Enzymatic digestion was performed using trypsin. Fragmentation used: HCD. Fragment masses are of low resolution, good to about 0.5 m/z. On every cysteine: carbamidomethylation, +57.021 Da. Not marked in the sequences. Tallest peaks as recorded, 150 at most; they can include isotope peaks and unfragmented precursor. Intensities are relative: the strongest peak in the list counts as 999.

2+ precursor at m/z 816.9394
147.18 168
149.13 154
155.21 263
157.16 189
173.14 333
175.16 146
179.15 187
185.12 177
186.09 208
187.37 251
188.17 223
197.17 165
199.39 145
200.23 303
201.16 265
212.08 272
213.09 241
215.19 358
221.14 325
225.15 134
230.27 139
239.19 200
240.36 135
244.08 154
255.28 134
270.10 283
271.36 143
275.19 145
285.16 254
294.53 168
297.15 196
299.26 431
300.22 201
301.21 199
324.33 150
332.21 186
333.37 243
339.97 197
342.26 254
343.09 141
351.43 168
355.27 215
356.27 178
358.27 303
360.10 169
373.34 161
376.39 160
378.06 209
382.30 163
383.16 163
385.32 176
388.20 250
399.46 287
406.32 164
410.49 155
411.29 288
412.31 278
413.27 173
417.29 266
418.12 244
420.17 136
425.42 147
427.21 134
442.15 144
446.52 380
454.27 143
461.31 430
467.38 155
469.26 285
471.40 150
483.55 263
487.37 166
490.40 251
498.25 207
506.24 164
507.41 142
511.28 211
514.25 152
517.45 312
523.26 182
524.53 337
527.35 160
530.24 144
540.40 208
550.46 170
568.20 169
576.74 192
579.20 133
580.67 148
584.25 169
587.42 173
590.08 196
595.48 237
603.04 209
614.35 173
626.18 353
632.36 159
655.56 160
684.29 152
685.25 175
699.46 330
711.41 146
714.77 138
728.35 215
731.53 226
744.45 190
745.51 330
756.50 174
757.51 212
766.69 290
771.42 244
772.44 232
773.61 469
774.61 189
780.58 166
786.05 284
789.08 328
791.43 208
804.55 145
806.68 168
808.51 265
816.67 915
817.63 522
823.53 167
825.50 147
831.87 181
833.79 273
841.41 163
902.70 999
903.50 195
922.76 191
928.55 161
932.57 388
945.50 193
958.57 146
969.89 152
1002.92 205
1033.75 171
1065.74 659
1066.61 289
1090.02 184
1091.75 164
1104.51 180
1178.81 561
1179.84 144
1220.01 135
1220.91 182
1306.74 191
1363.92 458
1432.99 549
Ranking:
- GVLGQLYGNVDALTGR (99%)
Mods: none
Formula: C71H117N21O23
Precursor mass error: +0.7 ppm
Share of listed intensity explained: 13%
Backbone bonds with an ion: 7 of 15
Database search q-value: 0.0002
Protein match: Bacterial Ig domain-containing protein (DR_2528, Q9RRG4)
Protein's organism: Deinococcus radiodurans
Measured neutral mass: 1631.864 Da
Order not shown by the fragments: G1-L3, G4-Q5, G8-D11, T14-R16
Peak assignments: 902.70 is y9 | 1065.74 is y10 | 1178.81 is y11 | 1363.92 is y13 | 446.52 is y4 | 517.45 is y5 | 1066.61 is y10 13C | 333.37 is y3 | 731.53 is y7 or b7 | 550.46 is b6-H2O | 1179.84 is y11 13C